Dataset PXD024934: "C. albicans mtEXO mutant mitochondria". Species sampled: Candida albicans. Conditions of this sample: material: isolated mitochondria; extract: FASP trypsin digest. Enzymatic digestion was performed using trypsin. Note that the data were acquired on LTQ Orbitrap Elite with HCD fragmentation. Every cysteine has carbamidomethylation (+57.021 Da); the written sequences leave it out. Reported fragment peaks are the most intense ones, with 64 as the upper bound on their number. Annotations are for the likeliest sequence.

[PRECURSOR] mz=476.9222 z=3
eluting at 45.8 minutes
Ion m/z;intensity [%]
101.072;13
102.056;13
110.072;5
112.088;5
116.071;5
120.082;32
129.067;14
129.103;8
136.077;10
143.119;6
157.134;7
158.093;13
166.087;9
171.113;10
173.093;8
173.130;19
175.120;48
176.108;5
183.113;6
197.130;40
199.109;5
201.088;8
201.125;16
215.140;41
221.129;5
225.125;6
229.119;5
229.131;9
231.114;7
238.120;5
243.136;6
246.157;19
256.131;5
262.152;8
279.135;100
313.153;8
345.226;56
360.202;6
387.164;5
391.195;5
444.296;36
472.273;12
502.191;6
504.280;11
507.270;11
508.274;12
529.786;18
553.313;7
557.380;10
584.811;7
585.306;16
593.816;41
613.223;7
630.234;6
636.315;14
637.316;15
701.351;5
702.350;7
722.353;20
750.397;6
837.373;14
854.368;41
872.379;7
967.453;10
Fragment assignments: 101.072 is imm. Q, 102.056 is a1, 112.088 is imm. R-NH3, 143.119 is VA-CO internal, 158.093 is y1-NH3, 171.113 is VA internal, 175.120 is y1, 201.125 is DL-CO internal, 215.140 is a2, 225.125 is b2-H2O, 229.119 is DL internal, 229.131 is y2-NH3, 243.136 is b2, 246.157 is y2, 313.153 is b5-NH3²⁺, 345.226 is y3, 387.164 is DRD internal, 444.296 is y4, 472.273 is y8²⁺, 502.191 is DRDD internal, 529.786 is y9²⁺, 557.380 is y5, 584.811 is y10-H2O²⁺, 585.306 is y10-NH3²⁺, 593.816 is y10²⁺, 854.368 is b7-H2O, 872.379 is b7, 967.453 is b8-H2O
Peptide: EIQDRDDLVVAR
Match probability: 99%
PTMs: none | Theoretical neutral mass: 1427.7369 Da | Error: +5.5 ppm | Bond coverage: 8 of 11 | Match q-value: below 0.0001 | From protein: Uncharacterized protein (CAALFM_C202310WA, A0A1D8PGJ9) | Residues: 206-217 | Organism: Candida albicans | Neutral mass: 1427.745 Da | Order not fixed by the main ion series: E1-I2, R5-D7